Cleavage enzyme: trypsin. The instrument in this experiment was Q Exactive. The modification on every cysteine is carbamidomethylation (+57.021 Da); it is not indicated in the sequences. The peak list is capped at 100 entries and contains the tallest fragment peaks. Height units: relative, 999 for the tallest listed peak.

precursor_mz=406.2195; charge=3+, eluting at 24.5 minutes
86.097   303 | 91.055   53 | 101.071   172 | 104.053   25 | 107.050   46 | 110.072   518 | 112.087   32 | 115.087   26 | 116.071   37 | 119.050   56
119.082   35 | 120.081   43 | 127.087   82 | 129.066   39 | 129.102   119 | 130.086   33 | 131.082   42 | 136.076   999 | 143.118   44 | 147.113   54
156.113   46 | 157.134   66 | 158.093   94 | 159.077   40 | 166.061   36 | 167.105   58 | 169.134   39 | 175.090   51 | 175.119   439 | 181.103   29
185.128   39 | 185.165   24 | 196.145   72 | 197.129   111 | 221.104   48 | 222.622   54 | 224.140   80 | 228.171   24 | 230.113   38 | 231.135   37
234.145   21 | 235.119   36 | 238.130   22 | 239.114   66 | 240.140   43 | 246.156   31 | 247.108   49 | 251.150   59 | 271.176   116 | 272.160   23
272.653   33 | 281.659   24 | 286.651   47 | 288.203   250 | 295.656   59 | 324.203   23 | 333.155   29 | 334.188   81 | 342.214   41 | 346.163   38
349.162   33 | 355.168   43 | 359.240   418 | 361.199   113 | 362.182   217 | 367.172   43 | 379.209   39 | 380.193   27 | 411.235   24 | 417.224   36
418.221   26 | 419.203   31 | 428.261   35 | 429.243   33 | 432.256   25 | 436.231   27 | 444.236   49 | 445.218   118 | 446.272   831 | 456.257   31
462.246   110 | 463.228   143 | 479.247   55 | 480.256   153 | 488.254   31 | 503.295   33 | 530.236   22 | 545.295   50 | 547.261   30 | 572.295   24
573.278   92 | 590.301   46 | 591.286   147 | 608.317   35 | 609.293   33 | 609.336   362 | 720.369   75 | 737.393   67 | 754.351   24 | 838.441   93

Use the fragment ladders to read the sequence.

Neutral mass 1215.637 Da (precursor m/z 406.2195, 3+).

y ladder, starting at 19.018 for water plus a proton, read from the C-terminus:
y1 175.119: +156.101 = R
y2 288.203: +113.084 = L/I
y3 359.240: +71.037 = A
y4 446.272: +87.032 = S
y5 609.336: +163.064 = Y
y6 737.393: +128.057 = Q
y7 838.441: +101.048 = T
Last y ion to MH+: 378.20 = a stretch of undetermined residues

Series: b; read from: N-terminus; start: a proton (1.007):
b ion 379.209: +378.202 = a stretch of undetermined residues
b ion 480.256: +101.047 = T
b ion 608.317: +128.061 = Q

Together the steps give [gap 378.202]TQYSALR, with each open stretch written as its mass. L is written for L/I.

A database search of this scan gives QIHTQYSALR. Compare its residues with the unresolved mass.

Gap 378.202 -> QIH (378.202)
Whole peptide: calculated 1215.636 Da, measured 1215.637.

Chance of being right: 99%
Peak assignments: imm L/I at 86.10; a1 at 101.07; imm H at 110.07; imm R-NH3 at 112.09; int SA-CO at 131.08; imm Y at 136.08; int AL-CO at 157.13; y1-NH3 at 158.09; int SA at 159.08; y1 at 175.12; b3-H2O²⁺ at 181.10; int AL at 185.13; int HT-H2O at 221.10; b2-H2O at 224.14; int TQ at 230.11; int HT at 239.11; int IH at 251.15; y2-NH3 at 271.18; int SAL at 272.16; y2 at 288.20; b5-H2O²⁺ at 295.66; y3-NH3 at 342.21; int HTQ-H2O at 349.16; y3 at 359.24; b3-H2O at 361.20; b3-NH3 at 362.18; int HTQ at 367.17; b3 at 379.21; y4-H2O at 428.26; y4-NH3 at 429.24; y4 at 446.27; b4-H2O at 462.25; b4-NH3 at 463.23; y8-H2O²⁺ at 479.25; b4 at 480.26; y8²⁺ at 488.25; int HTQY at 530.24; b5-H2O at 590.30; b5-NH3 at 591.29; b5 at 608.32; y5 at 609.34; y6-NH3 at 720.37; y6 at 737.39; b6-NH3 at 754.35; y7 at 838.44